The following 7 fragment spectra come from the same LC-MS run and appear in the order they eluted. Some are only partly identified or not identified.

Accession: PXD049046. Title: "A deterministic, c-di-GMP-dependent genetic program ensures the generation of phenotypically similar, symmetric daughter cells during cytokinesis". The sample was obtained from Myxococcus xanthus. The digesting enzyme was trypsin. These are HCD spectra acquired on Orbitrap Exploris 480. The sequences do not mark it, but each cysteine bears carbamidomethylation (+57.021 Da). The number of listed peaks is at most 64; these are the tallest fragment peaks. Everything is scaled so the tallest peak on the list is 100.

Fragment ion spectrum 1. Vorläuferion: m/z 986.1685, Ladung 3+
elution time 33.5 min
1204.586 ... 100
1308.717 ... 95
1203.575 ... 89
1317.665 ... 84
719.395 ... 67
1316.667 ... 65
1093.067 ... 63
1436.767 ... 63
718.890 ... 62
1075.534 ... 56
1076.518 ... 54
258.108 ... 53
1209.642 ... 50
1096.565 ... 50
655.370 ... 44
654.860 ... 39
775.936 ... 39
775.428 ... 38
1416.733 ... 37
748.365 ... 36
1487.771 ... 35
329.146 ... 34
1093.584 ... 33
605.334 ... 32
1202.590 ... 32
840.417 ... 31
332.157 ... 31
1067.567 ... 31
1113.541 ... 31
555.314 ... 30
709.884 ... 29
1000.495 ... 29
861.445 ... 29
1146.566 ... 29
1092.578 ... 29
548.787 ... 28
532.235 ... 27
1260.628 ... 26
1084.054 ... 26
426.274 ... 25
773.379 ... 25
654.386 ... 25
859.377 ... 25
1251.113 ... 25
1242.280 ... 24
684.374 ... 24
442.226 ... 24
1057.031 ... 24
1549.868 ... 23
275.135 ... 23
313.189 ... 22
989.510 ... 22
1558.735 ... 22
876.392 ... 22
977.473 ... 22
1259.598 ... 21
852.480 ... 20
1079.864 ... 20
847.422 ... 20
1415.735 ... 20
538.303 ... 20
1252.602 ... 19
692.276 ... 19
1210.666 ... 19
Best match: IAGQSPLKEGDLVQIGDYDLALQAEGAAN
Reliability: good
Competing matches: none close
Calculated monoisotopic mass: 2955.4825 Da; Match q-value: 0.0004
Marked peaks:
1204.586 ... 100 unassigned
1308.717 ... 95 b13
1203.575 ... 89 unassigned
1317.665 ... 84 unassigned
719.395 ... 67 b14²⁺ M+1
1316.667 ... 65 unassigned
1093.067 ... 63 unassigned
1436.767 ... 63 b14
718.890 ... 62 b14²⁺
1075.534 ... 56 unassigned
1076.518 ... 54 unassigned
258.108 ... 53 y3-NH3
1209.642 ... 50 b12
1096.565 ... 50 b11
655.370 ... 44 unassigned
654.860 ... 39 b13²⁺
775.936 ... 39 b15²⁺ M+1
775.428 ... 38 b15²⁺
1416.733 ... 37 unassigned
748.365 ... 36 unassigned
1487.771 ... 35 unassigned
329.146 ... 34 int QAE
1093.584 ... 33 unassigned
605.334 ... 32 b12²⁺
1202.590 ... 32 unassigned
840.417 ... 31 unassigned
332.157 ... 31 y4
1067.567 ... 31 unassigned
1113.541 ... 31 unassigned
555.314 ... 30 unassigned
709.884 ... 29 b14-H2O²⁺
1000.495 ... 29 b19²⁺
861.445 ... 29 b17²⁺
1146.566 ... 29 unassigned
1092.578 ... 29 b21²⁺
548.787 ... 28 b11²⁺
532.235 ... 27 y6
1260.628 ... 26 unassigned
1084.054 ... 26 b21-NH3²⁺
426.274 ... 25 int SPLK
773.379 ... 25 y8
654.386 ... 25 unassigned
859.377 ... 25 unassigned
1251.113 ... 25 unassigned
1242.280 ... 24 unassigned
684.374 ... 24 unassigned
442.226 ... 24 int LQAE
1057.031 ... 24 b20²⁺
1549.868 ... 23 b15
275.135 ... 23 y3
313.189 ... 22 int ALQ
989.510 ... 22 unassigned
1558.735 ... 22 unassigned
876.392 ... 22 unassigned
977.473 ... 22 unassigned
1259.598 ... 21 unassigned
852.480 ... 20 unassigned
1079.864 ... 20 unassigned
847.422 ... 20 unassigned
1415.735 ... 20 unassigned
538.303 ... 20 unassigned
1252.602 ... 19 unassigned
692.276 ... 19 unassigned
1210.666 ... 19 unassigned

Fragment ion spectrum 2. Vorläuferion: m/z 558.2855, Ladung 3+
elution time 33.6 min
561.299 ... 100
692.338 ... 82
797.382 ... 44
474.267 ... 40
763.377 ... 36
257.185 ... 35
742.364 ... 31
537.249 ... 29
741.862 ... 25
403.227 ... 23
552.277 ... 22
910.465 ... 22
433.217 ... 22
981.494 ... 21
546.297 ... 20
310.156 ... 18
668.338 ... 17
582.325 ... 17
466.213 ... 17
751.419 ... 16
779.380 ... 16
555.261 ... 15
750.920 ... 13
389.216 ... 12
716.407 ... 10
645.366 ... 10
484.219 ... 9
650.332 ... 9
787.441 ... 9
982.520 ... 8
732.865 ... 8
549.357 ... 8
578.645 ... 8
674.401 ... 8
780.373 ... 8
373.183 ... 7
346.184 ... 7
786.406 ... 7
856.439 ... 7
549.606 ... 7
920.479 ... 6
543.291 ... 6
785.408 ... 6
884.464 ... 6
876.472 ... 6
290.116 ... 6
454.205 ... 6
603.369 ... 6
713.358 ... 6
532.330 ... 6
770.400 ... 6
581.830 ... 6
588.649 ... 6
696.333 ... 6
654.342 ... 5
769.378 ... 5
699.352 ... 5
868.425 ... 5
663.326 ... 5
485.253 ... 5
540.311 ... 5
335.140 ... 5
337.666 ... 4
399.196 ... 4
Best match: EK(+226.08)AIELAMSAVER
Reliability: good
Competing matches: none close
Calculated monoisotopic mass: 1671.8324 Da; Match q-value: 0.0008
Marked peaks:
561.299 ... 100 y5
692.338 ... 82 y6
797.382 ... 44 b5
474.267 ... 40 y4
763.377 ... 36 y7
257.185 ... 35 unassigned
742.364 ... 31 unassigned
537.249 ... 29 b3-H2O
741.862 ... 25 unassigned
403.227 ... 23 y3
552.277 ... 22 parent-H2O³⁺
910.465 ... 22 b6
433.217 ... 22 unassigned
981.494 ... 21 b7
546.297 ... 20 unassigned
310.156 ... 18 unassigned
668.338 ... 17 b4
582.325 ... 17 unassigned
466.213 ... 17 b2-H2O
751.419 ... 16 unassigned
779.380 ... 16 b5-H2O
555.261 ... 15 b3
750.920 ... 13 unassigned
389.216 ... 12 unassigned
716.407 ... 10 unassigned
645.366 ... 10 unassigned
484.219 ... 9 b2
650.332 ... 9 b4-H2O
787.441 ... 9 unassigned
982.520 ... 8 unassigned
732.865 ... 8 unassigned
549.357 ... 8 unassigned
578.645 ... 8 unassigned
674.401 ... 8 unassigned
780.373 ... 8 b5-NH3
373.183 ... 7 y7-H2O²⁺
346.184 ... 7 unassigned
786.406 ... 7 unassigned
856.439 ... 7 unassigned
549.606 ... 7 unassigned
920.479 ... 6 unassigned
543.291 ... 6 y5-H2O
785.408 ... 6 unassigned
884.464 ... 6 unassigned
876.472 ... 6 y8
290.116 ... 6 int AMS
454.205 ... 6 unassigned
603.369 ... 6 unassigned
713.358 ... 6 unassigned
532.330 ... 6 unassigned
770.400 ... 6 unassigned
581.830 ... 6 unassigned
588.649 ... 6 unassigned
696.333 ... 6 unassigned
654.342 ... 5 unassigned
769.378 ... 5 unassigned
699.352 ... 5 unassigned
868.425 ... 5 unassigned
663.326 ... 5 unassigned
485.253 ... 5 unassigned
540.311 ... 5 unassigned
335.140 ... 5 unassigned
337.666 ... 4 y6-H2O²⁺
399.196 ... 4 b5²⁺

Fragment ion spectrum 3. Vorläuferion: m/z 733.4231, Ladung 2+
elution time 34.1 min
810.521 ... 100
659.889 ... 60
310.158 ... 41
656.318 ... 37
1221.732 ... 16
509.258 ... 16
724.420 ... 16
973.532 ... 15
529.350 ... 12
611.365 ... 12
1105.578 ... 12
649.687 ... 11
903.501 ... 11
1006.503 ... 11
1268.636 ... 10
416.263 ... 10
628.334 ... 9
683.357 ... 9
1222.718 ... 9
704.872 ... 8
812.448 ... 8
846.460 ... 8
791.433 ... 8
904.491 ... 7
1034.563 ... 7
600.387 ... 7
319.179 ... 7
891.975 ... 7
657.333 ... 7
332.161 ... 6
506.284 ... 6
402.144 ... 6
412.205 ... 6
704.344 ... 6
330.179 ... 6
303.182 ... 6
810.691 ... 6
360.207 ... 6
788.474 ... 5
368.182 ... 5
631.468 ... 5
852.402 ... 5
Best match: FPGK(+226.08)PLAIIAGR
Reliability: good
Competing matches: none close
Calculated monoisotopic mass: 1464.8275 Da; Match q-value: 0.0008
Marked peaks:
810.521 ... 100 y8
659.889 ... 60 y11²⁺
310.158 ... 41 unassigned
656.318 ... 37 b4
1221.732 ... 16 y10
509.258 ... 16 int PGK(+226.08)
724.420 ... 16 parent-H2O²⁺
973.532 ... 15 unassigned
529.350 ... 12 y5
611.365 ... 12 y10²⁺
1105.578 ... 12 unassigned
649.687 ... 11 unassigned
903.501 ... 11 unassigned
1006.503 ... 11 unassigned
1268.636 ... 10 unassigned
416.263 ... 10 y4
628.334 ... 9 a4
683.357 ... 9 unassigned
1222.718 ... 9 unassigned
704.872 ... 8 unassigned
812.448 ... 8 unassigned
846.460 ... 8 unassigned
791.433 ... 8 unassigned
904.491 ... 7 unassigned
1034.563 ... 7 unassigned
600.387 ... 7 y6
319.179 ... 7 unassigned
891.975 ... 7 unassigned
657.333 ... 7 unassigned
332.161 ... 6 unassigned
506.284 ... 6 unassigned
402.144 ... 6 unassigned
412.205 ... 6 int GK(+226.08)
704.344 ... 6 unassigned
330.179 ... 6 unassigned
303.182 ... 6 y3
810.691 ... 6 unassigned
360.207 ... 6 unassigned
788.474 ... 5 unassigned
368.182 ... 5 unassigned
631.468 ... 5 unassigned
852.402 ... 5 unassigned

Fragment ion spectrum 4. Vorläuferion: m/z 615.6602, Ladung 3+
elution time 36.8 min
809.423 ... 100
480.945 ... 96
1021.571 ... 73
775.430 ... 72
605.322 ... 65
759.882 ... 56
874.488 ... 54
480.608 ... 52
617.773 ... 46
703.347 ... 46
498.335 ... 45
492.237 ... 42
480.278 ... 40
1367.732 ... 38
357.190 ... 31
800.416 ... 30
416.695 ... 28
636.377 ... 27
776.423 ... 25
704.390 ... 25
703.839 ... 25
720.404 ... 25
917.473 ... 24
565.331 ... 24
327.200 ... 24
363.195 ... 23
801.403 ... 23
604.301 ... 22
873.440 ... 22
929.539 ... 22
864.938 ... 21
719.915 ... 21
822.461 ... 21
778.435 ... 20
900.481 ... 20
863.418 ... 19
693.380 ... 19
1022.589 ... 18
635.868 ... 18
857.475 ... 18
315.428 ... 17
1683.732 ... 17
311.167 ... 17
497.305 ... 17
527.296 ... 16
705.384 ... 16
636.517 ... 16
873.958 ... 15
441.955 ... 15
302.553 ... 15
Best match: VQVIPQELCELPLLR + a potassium ion in place of a proton (+37.956 Da) (site open)
Reliability: tentative
Competing matches: none close
Marked peaks:
809.423 ... 100 y13²⁺
480.945 ... 96 unassigned
1021.571 ... 73 unassigned
775.430 ... 72 unassigned
605.322 ... 65 unassigned
759.882 ... 56 y12²⁺
874.488 ... 54 unassigned
480.608 ... 52 unassigned
617.773 ... 46 unassigned
703.347 ... 46 y11²⁺
498.335 ... 45 y4
492.237 ... 42 unassigned
480.278 ... 40 unassigned
1367.732 ... 38 unassigned
357.190 ... 31 unassigned
800.416 ... 30 y13-H2O²⁺
416.695 ... 28 unassigned
636.377 ... 27 unassigned
776.423 ... 25 unassigned
704.390 ... 25 unassigned
703.839 ... 25 unassigned
720.404 ... 25 unassigned
917.473 ... 24 unassigned
565.331 ... 24 unassigned
327.200 ... 24 b3
363.195 ... 23 unassigned
801.403 ... 23 unassigned
604.301 ... 22 unassigned
873.440 ... 22 y14²⁺
929.539 ... 22 unassigned
864.938 ... 21 y14-NH3²⁺
719.915 ... 21 unassigned
822.461 ... 21 unassigned
778.435 ... 20 unassigned
900.481 ... 20 y7
863.418 ... 19 unassigned
693.380 ... 19 unassigned
1022.589 ... 18 unassigned
635.868 ... 18 unassigned
857.475 ... 18 unassigned
315.428 ... 17 unassigned
1683.732 ... 17 unassigned
311.167 ... 17 unassigned
497.305 ... 17 unassigned
527.296 ... 16 unassigned
705.384 ... 16 unassigned
636.517 ... 16 unassigned
873.958 ... 15 unassigned
441.955 ... 15 unassigned
302.553 ... 15 unassigned

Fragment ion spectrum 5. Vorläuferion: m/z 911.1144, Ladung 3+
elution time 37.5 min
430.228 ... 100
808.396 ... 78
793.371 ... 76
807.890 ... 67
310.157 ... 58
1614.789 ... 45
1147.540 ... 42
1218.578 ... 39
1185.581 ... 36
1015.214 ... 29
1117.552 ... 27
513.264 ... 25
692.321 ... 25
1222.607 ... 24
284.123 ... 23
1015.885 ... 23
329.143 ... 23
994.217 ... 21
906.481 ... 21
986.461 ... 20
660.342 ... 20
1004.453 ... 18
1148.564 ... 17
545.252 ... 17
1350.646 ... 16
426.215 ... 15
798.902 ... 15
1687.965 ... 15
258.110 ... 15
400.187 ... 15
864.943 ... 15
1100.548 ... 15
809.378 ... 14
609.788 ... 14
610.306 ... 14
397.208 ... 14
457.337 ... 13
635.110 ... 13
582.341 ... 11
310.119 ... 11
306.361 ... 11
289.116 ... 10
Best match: AAADALFTGGELPEGLAK(+226.08)TFDPEGK
Reliability: good
Competing matches: none close
Calculated monoisotopic mass: 2730.3211 Da; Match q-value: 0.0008
Marked peaks:
430.228 ... 100 y4
808.396 ... 78 y13²⁺ M+1
793.371 ... 76 y7
807.890 ... 67 y13²⁺
310.157 ... 58 unassigned
1614.789 ... 45 y13
1147.540 ... 42 y8
1218.578 ... 39 y9
1185.581 ... 36 unassigned
1015.214 ... 29 unassigned
1117.552 ... 27 b12
513.264 ... 25 b6
692.321 ... 25 y6
1222.607 ... 24 unassigned
284.123 ... 23 int PEG
1015.885 ... 23 unassigned
329.143 ... 23 b4
994.217 ... 21 unassigned
906.481 ... 21 unassigned
986.461 ... 20 b11-H2O
660.342 ... 20 unassigned
1004.453 ... 18 b11
1148.564 ... 17 unassigned
545.252 ... 17 y5
1350.646 ... 16 unassigned
426.215 ... 15 int AK(+226.08)
798.902 ... 15 unassigned
1687.965 ... 15 unassigned
258.110 ... 15 unassigned
400.187 ... 15 b5
864.943 ... 15 unassigned
1100.548 ... 15 unassigned
809.378 ... 14 unassigned
609.788 ... 14 y9²⁺
610.306 ... 14 unassigned
397.208 ... 14 int GELP
457.337 ... 13 unassigned
635.110 ... 13 unassigned
582.341 ... 11 unassigned
310.119 ... 11 unassigned
306.361 ... 11 unassigned
289.116 ... 10 unassigned

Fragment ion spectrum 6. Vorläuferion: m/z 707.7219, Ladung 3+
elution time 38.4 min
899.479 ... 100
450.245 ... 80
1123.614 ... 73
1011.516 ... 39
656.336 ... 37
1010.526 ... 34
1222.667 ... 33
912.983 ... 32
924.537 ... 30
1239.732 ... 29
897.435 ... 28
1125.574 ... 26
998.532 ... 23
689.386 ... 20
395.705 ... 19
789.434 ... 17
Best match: LALTFDDVLLVPGESSVVPK and a sodium ion in place of a proton (+21.982 Da), position not fixed by the fragments
Reliability: tentative
Competing matches: none close
Marked peaks:
899.479 ... 100 y9
450.245 ... 80 y9²⁺
1123.614 ... 73 b10
1011.516 ... 39 unassigned
656.336 ... 37 unassigned
1010.526 ... 34 b9
1222.667 ... 33 b11
912.983 ... 32 unassigned
924.537 ... 30 unassigned
1239.732 ... 29 unassigned
897.435 ... 28 b8
1125.574 ... 26 unassigned
998.532 ... 23 y10
689.386 ... 20 unassigned
395.705 ... 19 unassigned
789.434 ... 17 unassigned

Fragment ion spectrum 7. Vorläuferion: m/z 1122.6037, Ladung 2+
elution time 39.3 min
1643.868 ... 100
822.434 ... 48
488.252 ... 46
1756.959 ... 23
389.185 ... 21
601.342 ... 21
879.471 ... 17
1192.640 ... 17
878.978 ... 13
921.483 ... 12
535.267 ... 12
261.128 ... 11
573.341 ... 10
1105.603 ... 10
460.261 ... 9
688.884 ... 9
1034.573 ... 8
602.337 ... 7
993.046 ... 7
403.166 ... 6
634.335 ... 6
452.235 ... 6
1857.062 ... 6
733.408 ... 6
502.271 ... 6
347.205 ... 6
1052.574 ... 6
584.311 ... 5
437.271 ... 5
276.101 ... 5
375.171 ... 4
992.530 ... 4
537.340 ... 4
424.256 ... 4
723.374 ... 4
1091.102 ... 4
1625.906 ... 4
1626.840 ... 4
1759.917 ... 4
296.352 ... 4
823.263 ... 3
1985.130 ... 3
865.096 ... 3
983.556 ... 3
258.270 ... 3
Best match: LM(+15.99)QVLPK(+226.08)SALSTVVGMATR
Reliability: good
Competing matches: none close
Calculated monoisotopic mass: 2243.1840 Da; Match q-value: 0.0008
Marked peaks:
1643.868 ... 100 y14
822.434 ... 48 y14²⁺
488.252 ... 46 b4
1756.959 ... 23 y15
389.185 ... 21 b3
601.342 ... 21 b5
879.471 ... 17 unassigned
1192.640 ... 17 y12
878.978 ... 13 y15²⁺
921.483 ... 12 y9
535.267 ... 12 y5
261.128 ... 11 b2
573.341 ... 10 a5
1105.603 ... 10 y11
460.261 ... 9 a4
688.884 ... 9 unassigned
1034.573 ... 8 y10
602.337 ... 7 unassigned
993.046 ... 7 unassigned
403.166 ... 6 unassigned
634.335 ... 6 y6
452.235 ... 6 y9-H2O²⁺
1857.062 ... 6 unassigned
733.408 ... 6 y7
502.271 ... 6 unassigned
347.205 ... 6 y3
1052.574 ... 6 b7
584.311 ... 5 b5-NH3
437.271 ... 5 unassigned
276.101 ... 5 int M(+15.99)Q
375.171 ... 4 int M(+15.99)QV
992.530 ... 4 y17²⁺
537.340 ... 4 b5-CH4SO
424.256 ... 4 b4-CH4SO
723.374 ... 4 unassigned
1091.102 ... 4 unassigned
1625.906 ... 4 unassigned
1626.840 ... 4 y14-NH3
1759.917 ... 4 unassigned
296.352 ... 4 unassigned
823.263 ... 3 unassigned
1985.130 ... 3 unassigned
865.096 ... 3 unassigned
983.556 ... 3 unassigned
258.270 ... 3 unassigned